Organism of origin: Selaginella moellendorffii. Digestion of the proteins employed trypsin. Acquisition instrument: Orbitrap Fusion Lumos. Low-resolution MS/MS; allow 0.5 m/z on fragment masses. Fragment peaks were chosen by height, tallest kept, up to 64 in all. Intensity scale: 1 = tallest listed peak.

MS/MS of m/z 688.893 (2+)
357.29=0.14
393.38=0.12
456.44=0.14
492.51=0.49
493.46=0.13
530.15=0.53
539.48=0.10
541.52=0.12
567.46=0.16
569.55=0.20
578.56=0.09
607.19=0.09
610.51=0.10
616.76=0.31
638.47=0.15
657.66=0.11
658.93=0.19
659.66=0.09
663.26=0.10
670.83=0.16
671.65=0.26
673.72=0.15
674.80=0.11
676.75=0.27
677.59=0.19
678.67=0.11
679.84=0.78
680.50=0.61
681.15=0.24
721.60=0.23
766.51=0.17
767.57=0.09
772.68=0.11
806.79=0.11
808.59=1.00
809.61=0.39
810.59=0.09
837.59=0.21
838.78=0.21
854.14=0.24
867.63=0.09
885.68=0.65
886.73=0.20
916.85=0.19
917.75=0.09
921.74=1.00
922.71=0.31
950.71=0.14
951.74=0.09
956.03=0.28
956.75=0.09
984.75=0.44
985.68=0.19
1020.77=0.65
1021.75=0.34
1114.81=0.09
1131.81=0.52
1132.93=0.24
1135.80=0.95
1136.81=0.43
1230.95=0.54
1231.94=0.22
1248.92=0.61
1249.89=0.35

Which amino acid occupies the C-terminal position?
That is lysine (K).

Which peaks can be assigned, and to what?
| m/z | ion |
|---|---|
| 393.38 | y3 +FVK |
| 492.51 | y4 +V |
| 721.60 | y6 +ND |
| 808.59 | y7 +S |
| 921.74 | y8 +L |
| 1020.77 | y9 +V |
| 1135.80 | y10 +D |
| 1248.92 | y11 +L |
| 357.29 | b3 +KLD |
| 456.44 | b4 +V |
| 569.55 | b5 +L |
| 885.68 | b8 +SND |
| 984.75 | b9 +V |
| 1131.81 | b10 +F |
| 1230.95 | b11 +V |
| 867.63 | b8-H2O |
| 1114.81 | b10-NH3 |
| 541.52 | a5 |
| 956.75 | a9 |
| 679.84 | precursor-H2O++ |
| 493.46 | y4 13C |
| 809.61 | y7 13C |
| 886.73 | b8 13C |
| 922.71 | y8 13C |
| 985.68 | b9 13C |
| 1021.75 | y9 13C |
| 1132.93 | b10 13C |
| 1136.81 | y10 13C |
| 1231.94 | b11 13C |
| 1249.89 | y11 13C |

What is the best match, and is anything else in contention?
KLDVLSNDVFVK (almost certain)